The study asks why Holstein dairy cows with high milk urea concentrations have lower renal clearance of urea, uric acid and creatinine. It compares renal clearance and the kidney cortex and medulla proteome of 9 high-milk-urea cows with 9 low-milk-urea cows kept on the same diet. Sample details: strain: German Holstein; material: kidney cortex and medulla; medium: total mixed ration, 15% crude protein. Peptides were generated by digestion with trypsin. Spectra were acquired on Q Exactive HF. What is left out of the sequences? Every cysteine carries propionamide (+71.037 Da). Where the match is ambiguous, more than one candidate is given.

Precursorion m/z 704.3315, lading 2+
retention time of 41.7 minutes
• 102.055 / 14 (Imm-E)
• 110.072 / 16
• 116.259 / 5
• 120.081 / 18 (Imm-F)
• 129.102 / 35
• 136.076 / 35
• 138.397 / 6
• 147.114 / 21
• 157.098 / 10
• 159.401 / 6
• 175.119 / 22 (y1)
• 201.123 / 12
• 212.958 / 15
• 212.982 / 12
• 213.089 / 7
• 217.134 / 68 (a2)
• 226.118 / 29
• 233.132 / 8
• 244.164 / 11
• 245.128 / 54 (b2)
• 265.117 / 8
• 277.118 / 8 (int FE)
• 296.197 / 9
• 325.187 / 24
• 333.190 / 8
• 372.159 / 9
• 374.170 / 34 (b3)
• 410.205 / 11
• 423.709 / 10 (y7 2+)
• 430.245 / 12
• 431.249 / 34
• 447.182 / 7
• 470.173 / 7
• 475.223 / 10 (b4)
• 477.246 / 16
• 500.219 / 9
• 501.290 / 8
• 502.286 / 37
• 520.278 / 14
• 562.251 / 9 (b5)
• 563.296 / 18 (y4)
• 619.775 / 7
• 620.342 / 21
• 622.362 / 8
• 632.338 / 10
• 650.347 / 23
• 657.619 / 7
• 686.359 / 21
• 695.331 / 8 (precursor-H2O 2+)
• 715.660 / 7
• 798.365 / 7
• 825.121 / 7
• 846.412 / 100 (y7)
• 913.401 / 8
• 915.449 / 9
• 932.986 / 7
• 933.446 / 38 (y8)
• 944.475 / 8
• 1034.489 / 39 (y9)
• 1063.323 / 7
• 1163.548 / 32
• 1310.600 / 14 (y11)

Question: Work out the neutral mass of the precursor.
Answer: With 1.00728 as the proton mass, (m/z − 1.00728) × 2 = 1406.648 Da.

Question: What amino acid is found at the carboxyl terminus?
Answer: Arginine (R).

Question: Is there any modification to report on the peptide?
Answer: No.

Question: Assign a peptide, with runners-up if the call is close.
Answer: PFETSPADTLCR
Conf.: secure

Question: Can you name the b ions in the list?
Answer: b2, b3, b4 and b5.

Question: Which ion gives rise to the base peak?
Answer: The peak at m/z 846.412 is y7: the last 7 residues (PADTLCR), charge 1+.